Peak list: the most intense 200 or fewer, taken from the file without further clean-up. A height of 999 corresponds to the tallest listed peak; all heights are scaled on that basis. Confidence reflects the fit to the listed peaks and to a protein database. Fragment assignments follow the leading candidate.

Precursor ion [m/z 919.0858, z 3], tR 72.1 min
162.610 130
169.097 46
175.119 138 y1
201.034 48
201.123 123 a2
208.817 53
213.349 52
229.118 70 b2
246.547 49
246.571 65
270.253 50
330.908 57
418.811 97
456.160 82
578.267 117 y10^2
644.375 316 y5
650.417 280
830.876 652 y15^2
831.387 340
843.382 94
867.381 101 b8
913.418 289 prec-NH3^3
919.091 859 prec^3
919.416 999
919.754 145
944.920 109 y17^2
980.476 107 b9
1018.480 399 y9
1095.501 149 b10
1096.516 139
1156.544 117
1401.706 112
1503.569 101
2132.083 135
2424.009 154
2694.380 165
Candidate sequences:
#1 EVISDEHGIDPTGSYHGDSDLQLDR	90%
Formula: C115H175N33O46
Monoisotopic mass: 2754.2369 Da
Matched intensity: 49%
Backbone bonds with an ion: 8 of 24
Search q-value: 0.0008
Peptide ends: one end was not made by the enzyme
Order not fixed by the main ion series: E1-V2, I3-G8, P11-Y15, G17-D20, L21-D24

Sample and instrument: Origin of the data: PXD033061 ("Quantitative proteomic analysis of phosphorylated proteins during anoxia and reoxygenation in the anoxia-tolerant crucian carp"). Organism: Carassius carassius. Experimental condition: material: brain; extract: phosphopeptides (TiO2 enrichment). Cleaved with trypsin. Which instrument? Q Exactive.